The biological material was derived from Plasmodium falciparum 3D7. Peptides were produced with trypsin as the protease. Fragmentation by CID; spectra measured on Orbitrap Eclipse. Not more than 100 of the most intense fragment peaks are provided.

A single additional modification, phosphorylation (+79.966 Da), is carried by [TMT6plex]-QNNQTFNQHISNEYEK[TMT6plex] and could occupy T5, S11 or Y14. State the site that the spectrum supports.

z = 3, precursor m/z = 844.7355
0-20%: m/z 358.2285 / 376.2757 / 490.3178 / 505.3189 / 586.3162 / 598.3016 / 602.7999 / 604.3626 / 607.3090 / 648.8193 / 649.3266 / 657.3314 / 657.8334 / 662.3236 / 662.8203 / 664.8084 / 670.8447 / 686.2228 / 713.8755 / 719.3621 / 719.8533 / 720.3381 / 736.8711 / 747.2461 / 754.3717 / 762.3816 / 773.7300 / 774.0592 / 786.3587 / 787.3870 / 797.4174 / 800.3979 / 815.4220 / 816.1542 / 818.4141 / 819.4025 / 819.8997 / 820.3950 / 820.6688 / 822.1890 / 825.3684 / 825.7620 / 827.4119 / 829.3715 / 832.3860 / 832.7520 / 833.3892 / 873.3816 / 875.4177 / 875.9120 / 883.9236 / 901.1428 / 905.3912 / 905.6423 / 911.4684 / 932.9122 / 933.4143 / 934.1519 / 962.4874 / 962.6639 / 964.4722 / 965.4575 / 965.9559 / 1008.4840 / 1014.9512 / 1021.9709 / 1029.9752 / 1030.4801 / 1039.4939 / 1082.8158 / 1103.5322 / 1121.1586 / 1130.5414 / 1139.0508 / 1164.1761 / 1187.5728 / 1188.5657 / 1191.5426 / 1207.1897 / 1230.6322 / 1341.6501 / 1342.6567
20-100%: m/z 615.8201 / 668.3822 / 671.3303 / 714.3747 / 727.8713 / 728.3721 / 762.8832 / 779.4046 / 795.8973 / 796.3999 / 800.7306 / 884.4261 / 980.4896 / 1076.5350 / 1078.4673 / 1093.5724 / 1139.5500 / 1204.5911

The site is S11, and the peptide is written [TMT6plex]-QNNQTFNQHIS[Phospho]NEYEK[TMT6plex]. It is S11, and not Y14, that fits y3 at 668.3822, y5 at 911.4684 and b13^2+ at 932.9122. S11 fits b9^2+ at 671.3303, b10^2+ at 727.8713 and b8 at 1204.5911; the alternative, T5, fails to.

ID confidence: 0.99
What each peak is:
y1	376.2757
y2	505.3189
y3	668.3822
y4	797.4174
y5	911.4684
y6	1078.4673
y7	1191.5426
y8^2+	664.8084
b1	358.2285
b3	586.3162
b4	714.3747
b5	815.4220
b6	962.4874
b7	1076.5350
b8	1204.5911
b9	1341.6501
b9^2+	671.3303
b10^2+	727.8713
b13^2+	932.9122
y6-H3PO4	980.4896
y7-H3PO4	1093.5724
y8-H3PO4	1230.6322
y8-H3PO4^2+	615.8201
y10-H3PO4^2+	736.8711
y14-H2O^2+	1021.9709
b8-NH3	1187.5728
b9-H2O^2+	662.3236
b9-NH3^2+	662.8203
b10-NH3^2+	719.3621
b11-H3PO4^2+	762.3816
b12-H3PO4^2+	819.4025
b13-H3PO4^2+	883.9236
b14-H3PO4^2+	965.4575
b15-H3PO4^2+	1029.9752
b10^2+ iso1	728.3721
b11-H3PO4^2+ iso1	762.8832
b12-H3PO4^2+ iso1	819.8997
b12-H3PO4^2+ iso2	820.3950
b13^2+ iso1	933.4143
b14-H3PO4^2+ iso1	965.9559
b8-NH3 iso1	1188.5657
b9 iso1	1342.6567